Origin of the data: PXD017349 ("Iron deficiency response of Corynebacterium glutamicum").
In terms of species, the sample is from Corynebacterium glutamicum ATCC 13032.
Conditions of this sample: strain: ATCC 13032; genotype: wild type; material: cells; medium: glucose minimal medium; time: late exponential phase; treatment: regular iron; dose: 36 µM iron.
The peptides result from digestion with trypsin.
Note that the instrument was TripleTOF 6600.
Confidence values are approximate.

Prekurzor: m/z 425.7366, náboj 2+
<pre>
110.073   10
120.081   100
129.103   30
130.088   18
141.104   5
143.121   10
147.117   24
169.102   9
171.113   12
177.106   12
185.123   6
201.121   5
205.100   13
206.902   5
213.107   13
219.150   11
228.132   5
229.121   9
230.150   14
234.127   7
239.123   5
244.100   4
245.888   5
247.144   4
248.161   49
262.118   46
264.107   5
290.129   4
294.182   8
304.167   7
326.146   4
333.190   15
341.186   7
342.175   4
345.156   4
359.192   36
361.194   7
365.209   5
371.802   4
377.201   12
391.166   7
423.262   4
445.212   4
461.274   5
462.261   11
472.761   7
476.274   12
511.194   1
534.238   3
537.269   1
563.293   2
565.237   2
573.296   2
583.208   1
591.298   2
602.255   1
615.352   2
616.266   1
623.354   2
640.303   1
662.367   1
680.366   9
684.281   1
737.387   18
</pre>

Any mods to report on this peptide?
Negative.

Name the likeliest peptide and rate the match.
LGGFVETK
Certainty: 99%
Also possible: -

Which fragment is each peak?
F immonium 120.081
y1-H2O 129.103
y1-NH3 130.088
b2 171.113
internal GF 205.100
internal FV-CO 219.150
b3 228.132
internal VE 229.121
y2-H2O 230.150
internal FV 247.144
y2 248.161
internal GGF 262.118
internal GFV 304.167
y3-H2O 359.192
y3 377.201
y4 476.274
y6 680.366
y7 737.387

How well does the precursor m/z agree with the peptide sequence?
The calculated m/z equals 425.7371; accordingly, the error equals -1.1 ppm.

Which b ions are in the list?
b2 and b3.